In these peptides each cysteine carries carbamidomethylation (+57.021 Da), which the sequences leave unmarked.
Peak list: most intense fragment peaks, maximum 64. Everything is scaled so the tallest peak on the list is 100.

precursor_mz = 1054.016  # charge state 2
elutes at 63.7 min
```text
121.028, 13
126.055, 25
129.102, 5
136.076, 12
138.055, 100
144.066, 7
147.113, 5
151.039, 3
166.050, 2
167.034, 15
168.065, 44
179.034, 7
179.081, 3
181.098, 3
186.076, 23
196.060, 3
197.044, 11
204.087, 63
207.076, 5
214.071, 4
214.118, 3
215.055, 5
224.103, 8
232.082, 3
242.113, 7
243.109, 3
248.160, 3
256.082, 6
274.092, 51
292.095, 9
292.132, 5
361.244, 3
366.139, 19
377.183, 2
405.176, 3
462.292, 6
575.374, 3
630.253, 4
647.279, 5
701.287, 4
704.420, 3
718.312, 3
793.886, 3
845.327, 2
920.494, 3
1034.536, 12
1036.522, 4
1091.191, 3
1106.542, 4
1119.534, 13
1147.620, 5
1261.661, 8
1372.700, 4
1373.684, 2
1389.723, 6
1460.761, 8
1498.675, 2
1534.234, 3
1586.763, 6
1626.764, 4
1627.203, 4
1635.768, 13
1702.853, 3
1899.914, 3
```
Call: (ac)-QAYNQAQNINTDEITTLK
Assignment confidence: fairly high, 85%
Other candidates: none of these, very low, 15%
Mods: acetylation on the N-terminus
Theoretical neutral mass: 2106.0229 Da
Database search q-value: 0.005
Order taken from the database: Q1-A2, N4-Q5, T11-D12, T16-L17
Labelled peaks: 1034.536 = y9+ | 136.076 = immonium Y | 1261.661 = y11+ | 1460.761 = y13+ | 224.103 = b2-H2O+ | 242.113 = b2+ | 462.292 = y4+ | 1389.723 = y12+ | 1147.620 = y10+ | 147.113 = y1+ | 129.102 = y1-H2O+ | 647.279 = b5+ | 630.253 = b5-NH3+ | 1372.700 = y12-NH3+ | 701.287 = b6-NH3+ | 361.244 = y3+ | 405.176 = b3+ | 1702.853 = y15+ | 920.494 = y8+ | 704.420 = y6+ | 214.118 = a2+ | 718.312 = b6+ | 575.374 = y5+ | 377.183 = a3+

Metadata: Sample species: Dicentrarchus labrax. The sample: material: blood serum. The peptides result from digestion with trypsin. Mass spectrometer used: Orbitrap Exploris 480.